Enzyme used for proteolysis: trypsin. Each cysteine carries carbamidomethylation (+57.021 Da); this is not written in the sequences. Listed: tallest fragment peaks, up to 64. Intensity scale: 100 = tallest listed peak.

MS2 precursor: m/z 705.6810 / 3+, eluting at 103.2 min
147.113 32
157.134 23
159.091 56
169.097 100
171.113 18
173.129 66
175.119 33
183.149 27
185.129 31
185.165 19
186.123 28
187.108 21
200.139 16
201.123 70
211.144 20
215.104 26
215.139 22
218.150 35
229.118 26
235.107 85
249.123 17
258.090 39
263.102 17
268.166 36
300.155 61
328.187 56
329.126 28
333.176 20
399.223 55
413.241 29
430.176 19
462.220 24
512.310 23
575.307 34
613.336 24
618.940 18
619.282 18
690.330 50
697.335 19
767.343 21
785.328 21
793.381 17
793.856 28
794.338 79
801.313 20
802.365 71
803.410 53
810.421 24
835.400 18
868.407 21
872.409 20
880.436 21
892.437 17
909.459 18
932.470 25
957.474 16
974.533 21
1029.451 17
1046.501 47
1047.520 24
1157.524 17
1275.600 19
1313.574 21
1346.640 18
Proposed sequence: VDLALPCATQNELDIEDAK
Assignment confidence: 0.99
Competing matches: nothing close
Cleavages seen: 15 of 18 | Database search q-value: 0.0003 | Order not fixed by the main ion series: V1-D2, P6-C7, T9-Q10
Annotation: 147.113 y1, 218.150 y2, 333.176 y3, 462.220 y4, 575.307 y5, 690.330 y6, 803.410 y7, 932.470 y8, 1046.501 y9, 1275.600 y11, 1346.640 y12, 802.365 y14^2+, 215.104 b2, 328.187 b3, 399.223 b4, 512.310 b5, 200.139 y2-H2O, 201.123 y2-NH3, 1157.524 y10-NH3, 793.856 y14-NH3^2+, 187.108 a2, 300.155 int(DLA), 329.126 int(PCA), 413.241 int(DLAL), 430.176 int(PCAT)